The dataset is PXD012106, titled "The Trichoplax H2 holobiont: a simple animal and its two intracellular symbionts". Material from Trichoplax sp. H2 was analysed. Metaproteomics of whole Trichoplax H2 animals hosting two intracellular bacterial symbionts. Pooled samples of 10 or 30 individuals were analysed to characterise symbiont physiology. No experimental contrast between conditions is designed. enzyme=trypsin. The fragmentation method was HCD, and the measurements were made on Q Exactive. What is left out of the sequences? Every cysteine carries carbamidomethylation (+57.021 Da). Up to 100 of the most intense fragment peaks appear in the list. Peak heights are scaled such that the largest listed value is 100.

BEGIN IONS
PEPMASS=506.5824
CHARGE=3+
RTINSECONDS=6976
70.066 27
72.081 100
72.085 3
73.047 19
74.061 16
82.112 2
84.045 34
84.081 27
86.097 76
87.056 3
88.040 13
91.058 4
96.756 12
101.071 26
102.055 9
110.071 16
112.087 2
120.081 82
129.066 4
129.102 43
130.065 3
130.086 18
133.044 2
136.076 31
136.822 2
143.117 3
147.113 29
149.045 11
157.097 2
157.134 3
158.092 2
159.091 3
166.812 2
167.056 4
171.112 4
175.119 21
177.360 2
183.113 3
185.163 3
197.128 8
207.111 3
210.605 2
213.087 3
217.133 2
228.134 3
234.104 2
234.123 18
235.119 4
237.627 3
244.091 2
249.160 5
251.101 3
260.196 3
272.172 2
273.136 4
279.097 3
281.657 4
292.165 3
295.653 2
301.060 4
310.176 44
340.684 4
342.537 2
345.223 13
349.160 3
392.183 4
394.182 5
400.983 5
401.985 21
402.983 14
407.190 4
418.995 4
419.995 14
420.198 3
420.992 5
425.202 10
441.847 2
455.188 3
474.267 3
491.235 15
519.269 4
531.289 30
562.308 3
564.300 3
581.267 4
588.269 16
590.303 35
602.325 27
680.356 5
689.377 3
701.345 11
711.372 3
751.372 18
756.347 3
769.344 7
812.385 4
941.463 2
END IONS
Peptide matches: {"TTDHLNSFAGEGLR": "99%"}
Modified residues: none
Chemical formula: C64H100N20O23
Calculated mass: 1516.7270 Da
Precursor error: -1.1 ppm
Matched intensity: 33%
From protein: Phospholipid-transporting ATPase (TRIADDRAFT_23045, B3RSC3)
Residues: 550-563
Measured neutral mass: 1516.725 Da
Residues whose order the peaks leave open: T1-H4, L5-S7, G12-L13
Peak annotations: 175.119 -> y1 +R, 345.223 -> y3 +GL, 474.267 -> y4 +E, 531.289 -> y5 +G, 602.325 -> y6 +A, 455.188 -> b4, 769.344 -> b7 +LNS, 158.092 -> y1-NH3, 74.061 -> a1, 244.091 -> internal GEG, 84.045 -> immonium E-H2O, 86.097 -> immonium L/I, 87.056 -> immonium N, 88.040 -> immonium D, 102.055 -> immonium E, 110.071 -> immonium H, 112.087 -> immonium R-NH3, 120.081 -> immonium F